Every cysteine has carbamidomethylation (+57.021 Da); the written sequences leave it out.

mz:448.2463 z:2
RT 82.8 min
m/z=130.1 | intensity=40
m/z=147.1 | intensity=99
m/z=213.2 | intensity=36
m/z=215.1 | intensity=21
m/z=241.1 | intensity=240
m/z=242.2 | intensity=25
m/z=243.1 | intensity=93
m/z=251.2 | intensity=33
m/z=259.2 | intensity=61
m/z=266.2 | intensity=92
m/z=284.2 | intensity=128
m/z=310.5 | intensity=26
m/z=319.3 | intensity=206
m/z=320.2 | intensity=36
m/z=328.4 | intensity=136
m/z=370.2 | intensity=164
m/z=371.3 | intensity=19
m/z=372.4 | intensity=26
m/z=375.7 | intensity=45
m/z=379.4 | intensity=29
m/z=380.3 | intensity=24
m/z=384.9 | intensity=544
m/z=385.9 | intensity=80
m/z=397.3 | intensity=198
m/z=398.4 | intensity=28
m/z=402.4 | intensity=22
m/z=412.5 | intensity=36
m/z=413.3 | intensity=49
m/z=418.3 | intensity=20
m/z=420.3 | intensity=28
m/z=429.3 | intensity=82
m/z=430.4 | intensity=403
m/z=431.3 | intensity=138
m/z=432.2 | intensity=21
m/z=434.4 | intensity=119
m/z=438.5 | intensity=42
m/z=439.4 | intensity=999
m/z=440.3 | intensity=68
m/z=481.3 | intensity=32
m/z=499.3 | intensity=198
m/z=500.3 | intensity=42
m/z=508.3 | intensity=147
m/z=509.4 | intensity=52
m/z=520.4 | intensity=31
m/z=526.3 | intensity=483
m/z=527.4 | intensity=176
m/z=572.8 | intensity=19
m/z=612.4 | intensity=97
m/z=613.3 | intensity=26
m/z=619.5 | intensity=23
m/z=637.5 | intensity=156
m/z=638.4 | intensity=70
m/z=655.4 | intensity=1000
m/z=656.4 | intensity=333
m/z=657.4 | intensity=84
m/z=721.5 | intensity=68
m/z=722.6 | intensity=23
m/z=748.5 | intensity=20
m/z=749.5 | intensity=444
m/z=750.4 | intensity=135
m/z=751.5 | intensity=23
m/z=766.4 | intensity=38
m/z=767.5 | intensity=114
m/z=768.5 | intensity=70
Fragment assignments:
147.1 y(1)
284.2 y(2)
397.3 y(3)
526.3 y(4)
655.4 y(5)
328.4 y(5)++
384.9 y(6)++
241.1 b(2)
370.2 b(3)
499.3 b(4)
612.4 b(5)
749.5 b(6)
130.1 y(1)-NH3
266.2 y(2)-H2O
508.3 y(4)-H2O
319.3 y(5)-H2O++
481.3 b(4)-H2O
213.2 a(2)
439.4 prec-H2O++
371.3 b(3) isotope
398.4 y(3) isotope
500.3 b(4) isotope
527.4 y(4) isotope
613.3 b(5) isotope
656.4 y(5) isotope
Matches:
* (+27.99)-VLEELHK, probability 90%
Modifications: formylation on the N-terminus
Molecular formula: C40H66N10O13
Precursor error: -3.4 ppm
Intensity explained: 71%
Bonds covered: 6 of 6
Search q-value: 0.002
Taxon: Homo sapiens
Precursor neutral mass: 894.478 Da
Residues the ladder does not order: none

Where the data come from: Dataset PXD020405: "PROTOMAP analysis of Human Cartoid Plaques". The sample derives from Homo sapiens. Peptides were produced with trypsin as the protease. Fragmentation was done with CID. Fragment m/z values are accurate only to about 0.5.